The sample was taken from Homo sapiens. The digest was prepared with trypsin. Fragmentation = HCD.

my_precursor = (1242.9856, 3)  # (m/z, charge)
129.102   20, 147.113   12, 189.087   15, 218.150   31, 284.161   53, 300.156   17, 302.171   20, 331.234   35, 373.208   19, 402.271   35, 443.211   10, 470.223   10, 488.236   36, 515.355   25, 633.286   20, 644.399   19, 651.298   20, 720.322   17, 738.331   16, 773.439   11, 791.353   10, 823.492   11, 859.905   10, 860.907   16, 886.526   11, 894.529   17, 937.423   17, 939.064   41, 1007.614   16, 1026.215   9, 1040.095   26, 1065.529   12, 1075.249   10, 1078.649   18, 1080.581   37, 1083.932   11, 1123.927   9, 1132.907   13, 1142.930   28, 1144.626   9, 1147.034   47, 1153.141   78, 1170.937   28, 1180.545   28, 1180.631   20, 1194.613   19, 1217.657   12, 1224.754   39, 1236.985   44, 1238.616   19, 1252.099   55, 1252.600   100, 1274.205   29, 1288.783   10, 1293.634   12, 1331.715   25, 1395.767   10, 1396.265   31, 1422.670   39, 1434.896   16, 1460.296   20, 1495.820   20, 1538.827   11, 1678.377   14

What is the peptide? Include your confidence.
STLADYSAQKDLEPESDRSAQPLPLKIEELALAK (confident, 99%)

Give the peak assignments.
y1 = 147.11, y2 = 218.15, y3 = 331.23, y4 = 402.27, y5 = 515.36, y6 = 644.40, y7 = 773.44, y8 = 886.53, y11 = 1224.75, y13 = 1434.90, y17++ = 939.06, y19++ = 1040.10, y21++ = 1153.14, y22++ = 1217.66, y23++ = 1274.21, y24++ = 1331.72, y25++ = 1395.77, y28++ = 1538.83, b2 = 189.09, b3 = 302.17, b4 = 373.21, b5 = 488.24, b6 = 651.30, b7 = 738.33, b9 = 937.42, b10 = 1065.53, b11 = 1180.55, b12 = 1293.63, b13 = 1422.67, b21++ = 1147.03, b23++ = 1252.10, y1-H2O = 129.10, y21-NH3++ = 1144.63, b3-H2O = 284.16, b5-H2O = 470.22, b6-H2O = 633.29, b7-H2O = 720.32, b8-H2O = 791.35, precursor-H2O+++ = 1236.99, int(LAD) = 300.16, int(EELA) = 443.21, b23++ isotope = 1252.60, y25++ isotope = 1396.27

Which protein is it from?
Apoptotic chromatin condensation inducer in the nucleus (ACIN1, Q9UKV3), residues 507 to 540.